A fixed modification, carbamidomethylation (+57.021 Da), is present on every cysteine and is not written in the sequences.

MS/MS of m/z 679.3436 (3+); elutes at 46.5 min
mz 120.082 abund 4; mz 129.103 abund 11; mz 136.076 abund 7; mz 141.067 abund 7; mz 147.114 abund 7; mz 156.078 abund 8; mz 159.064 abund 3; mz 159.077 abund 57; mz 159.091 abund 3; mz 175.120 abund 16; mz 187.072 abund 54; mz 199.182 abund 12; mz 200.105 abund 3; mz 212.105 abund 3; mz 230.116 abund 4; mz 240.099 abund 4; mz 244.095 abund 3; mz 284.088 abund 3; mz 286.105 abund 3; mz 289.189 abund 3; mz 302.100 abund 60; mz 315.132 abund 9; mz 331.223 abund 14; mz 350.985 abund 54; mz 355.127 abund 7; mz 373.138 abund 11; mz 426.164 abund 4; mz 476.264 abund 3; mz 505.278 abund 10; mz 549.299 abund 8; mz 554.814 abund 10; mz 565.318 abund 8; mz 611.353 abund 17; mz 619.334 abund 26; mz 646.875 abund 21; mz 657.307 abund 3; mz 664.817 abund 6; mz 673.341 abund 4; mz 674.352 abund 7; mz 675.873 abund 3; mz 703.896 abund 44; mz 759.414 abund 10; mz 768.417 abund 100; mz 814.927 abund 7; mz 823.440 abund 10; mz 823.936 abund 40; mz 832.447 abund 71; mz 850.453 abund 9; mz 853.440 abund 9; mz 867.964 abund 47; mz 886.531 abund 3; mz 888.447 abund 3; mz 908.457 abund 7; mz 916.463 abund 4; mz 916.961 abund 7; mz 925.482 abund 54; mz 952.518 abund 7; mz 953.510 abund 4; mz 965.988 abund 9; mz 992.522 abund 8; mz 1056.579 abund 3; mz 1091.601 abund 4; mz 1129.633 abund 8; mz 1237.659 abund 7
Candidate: DADAQENALVSYSLVERR [secure]
Mods: none
Calculated monoisotopic mass: 2034.9970 Da
Matched intensity: 72%
Order not fixed by the main ion series: D1-A2, S11-E16
What each peak is:
mz,ion
136.076,imm Y
159.077,a2
175.120,y1
187.072,b2
200.105,int AQ
244.095,int EN
284.088,b3-18
302.100,b3
315.132,int DAQ
331.223,y2
355.127,b4-18
373.138,b4
505.278,y8(2+)
554.814,y9(2+)
611.353,y10(2+)
646.875,y11(2+)
673.341,parent-18(3+)
703.896,y12(2+)
759.414,y13-18(2+)
768.417,y13(2+)
823.440,y14-18(2+)
823.936,y14-17(2+)
832.447,y14(2+)
867.964,y15(2+)
916.961,y16-17(2+)
925.482,y16(2+)
992.522,y8-17
1091.601,y9-17

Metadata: Species sampled: Homo sapiens. Fragmentation | HCD.